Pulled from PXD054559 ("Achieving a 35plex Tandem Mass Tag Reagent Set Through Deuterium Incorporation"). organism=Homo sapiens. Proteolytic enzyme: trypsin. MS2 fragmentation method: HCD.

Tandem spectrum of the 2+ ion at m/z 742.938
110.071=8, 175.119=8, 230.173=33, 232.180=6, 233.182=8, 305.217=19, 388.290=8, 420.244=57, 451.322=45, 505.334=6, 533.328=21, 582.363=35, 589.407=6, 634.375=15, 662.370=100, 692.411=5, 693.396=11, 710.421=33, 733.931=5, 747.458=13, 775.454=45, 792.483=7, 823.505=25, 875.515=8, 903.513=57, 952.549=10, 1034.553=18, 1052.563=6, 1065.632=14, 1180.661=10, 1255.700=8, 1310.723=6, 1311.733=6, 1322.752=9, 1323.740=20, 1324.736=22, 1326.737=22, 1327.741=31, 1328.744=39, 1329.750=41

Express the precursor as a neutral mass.
By the relation M = (m/z − 1.00728) × 2, M is 1483.861 Da.

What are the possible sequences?
[TMTpro]-DLEIQMK[TMTpro], 99%

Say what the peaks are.
| m/z | ion |
|---|---|
| 305.217 | whole tag |
| 420.244 | b1 |
| 451.322 | y1 |
| 505.334 | a2 |
| 533.328 | b2 |
| 582.363 | y2 |
| 634.375 | a3 |
| 662.370 | b3 |
| 692.411 | y3-H2O |
| 693.396 | y3-NH3 |
| 710.421 | y3 |
| 733.931 | p-H2O(2+) |
| 747.458 | a4 |
| 775.454 | b4 |
| 823.505 | y4 |
| 875.515 | a5 |
| 903.513 | b5 |
| 952.549 | y5 |
| 1034.553 | b6 |
| 1065.632 | y6 |

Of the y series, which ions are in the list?
y1, y2, y3, y4, y5 and y6.

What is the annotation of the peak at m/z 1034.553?
m/z 1034.553 is labelled b6, which refers to the first 6 residues (DLEIQM), charge 1+.

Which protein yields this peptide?
ADP-ribosylation factor GTPase-activating protein 3 (ARFGAP3, Q9NP61), residues 281 to 287.